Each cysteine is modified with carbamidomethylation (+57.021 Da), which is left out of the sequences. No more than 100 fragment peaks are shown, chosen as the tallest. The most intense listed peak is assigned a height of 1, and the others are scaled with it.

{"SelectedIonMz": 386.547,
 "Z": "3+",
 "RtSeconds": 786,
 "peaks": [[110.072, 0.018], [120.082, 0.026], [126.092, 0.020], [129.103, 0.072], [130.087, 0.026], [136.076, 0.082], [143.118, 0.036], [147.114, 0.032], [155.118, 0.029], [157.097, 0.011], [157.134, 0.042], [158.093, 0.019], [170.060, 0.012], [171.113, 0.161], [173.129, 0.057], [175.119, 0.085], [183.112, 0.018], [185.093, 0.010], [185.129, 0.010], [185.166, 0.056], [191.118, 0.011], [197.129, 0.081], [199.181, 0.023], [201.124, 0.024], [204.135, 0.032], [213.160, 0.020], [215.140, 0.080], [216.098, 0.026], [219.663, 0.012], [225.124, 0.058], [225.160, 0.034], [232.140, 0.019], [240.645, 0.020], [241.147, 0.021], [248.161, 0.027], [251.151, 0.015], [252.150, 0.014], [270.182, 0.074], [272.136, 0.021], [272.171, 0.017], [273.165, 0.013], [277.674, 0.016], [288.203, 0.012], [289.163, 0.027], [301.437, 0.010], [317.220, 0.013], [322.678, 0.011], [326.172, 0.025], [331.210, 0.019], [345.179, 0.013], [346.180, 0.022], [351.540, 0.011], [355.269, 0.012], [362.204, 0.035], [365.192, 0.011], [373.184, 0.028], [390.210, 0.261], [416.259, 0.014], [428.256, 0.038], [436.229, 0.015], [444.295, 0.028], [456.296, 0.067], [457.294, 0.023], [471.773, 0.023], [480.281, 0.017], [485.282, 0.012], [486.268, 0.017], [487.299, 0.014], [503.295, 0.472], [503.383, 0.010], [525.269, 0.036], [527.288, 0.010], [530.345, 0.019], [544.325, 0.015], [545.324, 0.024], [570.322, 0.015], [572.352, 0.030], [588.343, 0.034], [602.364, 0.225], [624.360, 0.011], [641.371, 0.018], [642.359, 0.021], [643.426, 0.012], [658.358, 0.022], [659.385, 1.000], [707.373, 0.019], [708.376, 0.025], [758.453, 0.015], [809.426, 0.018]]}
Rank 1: SQSPDINKLR - high, 90%
Elemental formula: C48H84N16O17
Share of listed intensity explained: 6%
Bond coverage: 7 of 9
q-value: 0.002
Order not fixed by the main ion series: S1-Q2, N7-K8
Fragment ions:
175.119	y1
288.203	y2
530.345	y4
643.426	y5
758.453	y6
428.256	y7^2
471.773	y8^2
216.098	b2
158.093	y1-NH3
527.288	y9-NH3^2
Further peaks fit a co-eluting peptide: LHNALENEHQLAR/4 at m/z 386.95, with b2 251.151, b3 365.192, b4 436.229, y4 487.299, y5 624.360

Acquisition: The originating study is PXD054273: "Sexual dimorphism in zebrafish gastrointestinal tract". organism=Danio rerio. Sample conditions: material: gastrointestinal tract. The proteins underwent trypsin digestion. How were the spectra acquired? On Q Exactive HF, using HCD.